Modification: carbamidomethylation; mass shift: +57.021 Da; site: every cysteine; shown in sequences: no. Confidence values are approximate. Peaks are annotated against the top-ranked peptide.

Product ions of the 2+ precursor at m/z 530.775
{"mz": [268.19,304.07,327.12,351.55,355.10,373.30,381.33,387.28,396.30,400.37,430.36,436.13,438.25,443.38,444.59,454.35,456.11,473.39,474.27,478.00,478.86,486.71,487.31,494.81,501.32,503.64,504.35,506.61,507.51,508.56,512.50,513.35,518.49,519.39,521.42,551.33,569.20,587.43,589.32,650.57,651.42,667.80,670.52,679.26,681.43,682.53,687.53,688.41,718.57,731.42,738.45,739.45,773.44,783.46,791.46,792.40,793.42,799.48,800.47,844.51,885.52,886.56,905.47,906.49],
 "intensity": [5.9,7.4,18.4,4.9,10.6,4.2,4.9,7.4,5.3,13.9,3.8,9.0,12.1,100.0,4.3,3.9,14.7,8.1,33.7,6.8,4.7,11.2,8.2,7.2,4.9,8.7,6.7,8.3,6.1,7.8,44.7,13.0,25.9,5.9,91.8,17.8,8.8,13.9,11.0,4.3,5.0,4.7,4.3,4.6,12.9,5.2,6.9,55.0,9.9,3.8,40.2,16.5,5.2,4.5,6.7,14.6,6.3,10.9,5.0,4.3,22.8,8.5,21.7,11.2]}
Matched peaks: 387.28: y3, 587.43: y5, 688.41: y6, 844.51: y8, 373.30: b4, 474.27: y4 or b5, 521.42: precursor-H2O(2+)
ID: ESGVTISMTK[+8.0142]
P(correct): 99%
Modifications: a heavy SILAC label on K10; Formula: C37[13C]6H77N9[15N]2O17S; Intensity explained: 24%; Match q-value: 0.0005; From protein: Serine-protein kinase RsbW (rsbW, A6QIR1); Protein positions: 133-142; Species: Staphylococcus aureus; Measured neutral mass: 1059.535 Da; Order taken from the database: E1-S2, G3-V4, I6-S7, M8-K10

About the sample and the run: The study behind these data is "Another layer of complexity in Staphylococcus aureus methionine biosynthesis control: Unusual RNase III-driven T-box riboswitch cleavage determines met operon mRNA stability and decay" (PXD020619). Source organism: Staphylococcus aureus subsp. aureus str. Newman. Protein digestion was performed with trypsin. Fragmentation used: CID. Fragments were measured at unit resolution, so match them within 0.5 m/z.